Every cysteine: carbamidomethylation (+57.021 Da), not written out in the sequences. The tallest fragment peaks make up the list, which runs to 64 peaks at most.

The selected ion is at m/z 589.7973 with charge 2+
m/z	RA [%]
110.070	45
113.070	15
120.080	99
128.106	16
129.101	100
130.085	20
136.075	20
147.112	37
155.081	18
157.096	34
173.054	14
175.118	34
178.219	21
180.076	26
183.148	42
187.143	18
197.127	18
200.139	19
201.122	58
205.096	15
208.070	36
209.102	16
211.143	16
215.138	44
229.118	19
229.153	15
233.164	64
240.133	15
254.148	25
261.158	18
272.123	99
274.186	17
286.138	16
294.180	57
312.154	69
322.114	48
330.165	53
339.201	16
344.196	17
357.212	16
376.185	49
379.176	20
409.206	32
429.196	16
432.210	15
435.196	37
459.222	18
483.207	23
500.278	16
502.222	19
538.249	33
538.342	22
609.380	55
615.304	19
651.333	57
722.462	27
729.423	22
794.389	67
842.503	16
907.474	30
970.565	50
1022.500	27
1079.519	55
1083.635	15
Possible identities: {"VGDIE[+14.0157]LEDFK": 0.90}
Modified residues: methylation on E5 | Elemental formula: C53H83N11O19 | Theoretical neutral mass: 1177.5867 Da | Mass error: -5.6 ppm | Intensity explained: 37% | Cleavages seen: 9 of 9 | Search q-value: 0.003 | Species: Flavobacterium johnsoniae | Observed mass: 1177.580 Da | Residues whose order the peaks leave open: none
What each peak is: Imm-F = 120.080, a2 = 129.101, y1-17 = 130.085, y1 = 147.112, b2 = 157.096, b3 = 272.123, internal GDI = 286.138, y2 = 294.180, y3 = 409.206, internal GDIE[+14.0157] = 429.196, y4 = 538.249, y5 = 651.333, y6 = 794.389, y7 = 907.474, y8 = 1022.500, y9 = 1079.519

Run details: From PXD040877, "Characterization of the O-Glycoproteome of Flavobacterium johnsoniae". Sample origin: Flavobacterium johnsoniae UW101. Recorded for this sample: strain: UW101; material: soluble fraction; extract: SDS-PAGE gel bands, trypsin digest. Digestion enzyme: trypsin. Measurements were performed with Orbitrap Fusion Lumos as the instrument.